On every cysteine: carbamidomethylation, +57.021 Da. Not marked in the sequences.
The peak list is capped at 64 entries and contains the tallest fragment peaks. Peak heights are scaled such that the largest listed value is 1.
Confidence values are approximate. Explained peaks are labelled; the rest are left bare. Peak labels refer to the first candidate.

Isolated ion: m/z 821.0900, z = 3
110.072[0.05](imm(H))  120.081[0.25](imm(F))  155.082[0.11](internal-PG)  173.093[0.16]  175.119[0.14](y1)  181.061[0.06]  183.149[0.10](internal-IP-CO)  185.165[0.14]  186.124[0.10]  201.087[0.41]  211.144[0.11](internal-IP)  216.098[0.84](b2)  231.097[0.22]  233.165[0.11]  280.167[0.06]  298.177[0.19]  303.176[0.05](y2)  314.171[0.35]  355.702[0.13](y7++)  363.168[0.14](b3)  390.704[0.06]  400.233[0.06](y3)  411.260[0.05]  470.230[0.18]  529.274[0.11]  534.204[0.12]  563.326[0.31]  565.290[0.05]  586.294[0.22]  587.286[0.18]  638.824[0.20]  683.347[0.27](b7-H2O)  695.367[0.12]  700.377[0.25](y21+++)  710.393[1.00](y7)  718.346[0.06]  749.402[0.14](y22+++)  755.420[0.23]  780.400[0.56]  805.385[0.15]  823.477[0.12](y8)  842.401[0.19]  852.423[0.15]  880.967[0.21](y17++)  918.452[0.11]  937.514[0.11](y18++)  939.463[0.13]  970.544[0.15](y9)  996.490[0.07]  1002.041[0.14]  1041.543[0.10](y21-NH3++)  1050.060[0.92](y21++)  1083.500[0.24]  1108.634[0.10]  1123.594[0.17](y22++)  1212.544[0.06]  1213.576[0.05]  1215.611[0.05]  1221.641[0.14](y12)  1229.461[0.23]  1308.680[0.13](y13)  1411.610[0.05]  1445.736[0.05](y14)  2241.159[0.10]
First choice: SQFPGAITLTHSGGHFIPAAAPQR
ID confidence: 0.90
Modified residues: none
Calculated mass: 2460.2662 Da
Backbone bonds with an ion: 13 of 23
Protein: Esterase OVCA2 (OVCA2, Q8WZ82)
Location: 192-215
Order taken from the database: S1-Q2, P4-A6, T8-T10, G13-H15, P18-A21

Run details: The material is from Homo sapiens. Method used for fragmentation: HCD.